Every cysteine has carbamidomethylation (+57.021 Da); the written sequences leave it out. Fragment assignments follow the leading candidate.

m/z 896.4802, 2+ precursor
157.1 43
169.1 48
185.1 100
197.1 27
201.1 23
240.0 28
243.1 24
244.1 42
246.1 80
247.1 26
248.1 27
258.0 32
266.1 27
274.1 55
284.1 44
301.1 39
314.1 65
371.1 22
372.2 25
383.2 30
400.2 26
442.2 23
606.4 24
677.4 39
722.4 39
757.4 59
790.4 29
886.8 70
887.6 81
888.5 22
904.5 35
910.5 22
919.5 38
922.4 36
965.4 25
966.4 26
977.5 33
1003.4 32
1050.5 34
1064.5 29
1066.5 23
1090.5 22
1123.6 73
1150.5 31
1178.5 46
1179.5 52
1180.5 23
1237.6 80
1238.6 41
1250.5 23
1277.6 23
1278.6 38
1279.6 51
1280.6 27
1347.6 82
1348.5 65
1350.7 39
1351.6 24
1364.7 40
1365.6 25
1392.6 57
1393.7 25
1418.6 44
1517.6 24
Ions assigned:
157.1,a2
185.1,b2
314.1,b3
383.2,y3
442.2,b4
606.4,y5
677.4,y6
790.4,y7
887.6,p-H2O 2+
919.5,y8
1066.5,y9
1123.6,y10
1237.6,y11
1238.6,y11 M+1
1350.7,y12
1351.6,y12 M+1
Ranking:
1. ALEQLNGFELAGR(+10.01)PMK(+8.01) (prob. 0.99)
Mods: a heavy SILAC label on R13 and a heavy SILAC label on K16; Calculated mass: 1790.9468 Da; Explained intensity: 30%; Bonds covered: 11 of 15; Protein: RNA-binding protein 39 (RBM39, Q14498); Protein positions: 307-322; Precursor neutral mass: 1790.946 Da; Residues the ladder does not order: A1-L2, G12-R13, P14-K16

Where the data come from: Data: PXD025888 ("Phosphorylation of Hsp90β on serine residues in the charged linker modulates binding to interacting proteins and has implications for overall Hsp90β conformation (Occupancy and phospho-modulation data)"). This one is from Homo sapiens. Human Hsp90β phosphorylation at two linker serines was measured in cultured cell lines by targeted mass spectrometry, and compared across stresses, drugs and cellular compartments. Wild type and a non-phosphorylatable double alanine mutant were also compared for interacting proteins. Measured on Orbitrap Fusion. Fragments were measured at unit resolution, so match them within 0.5 m/z.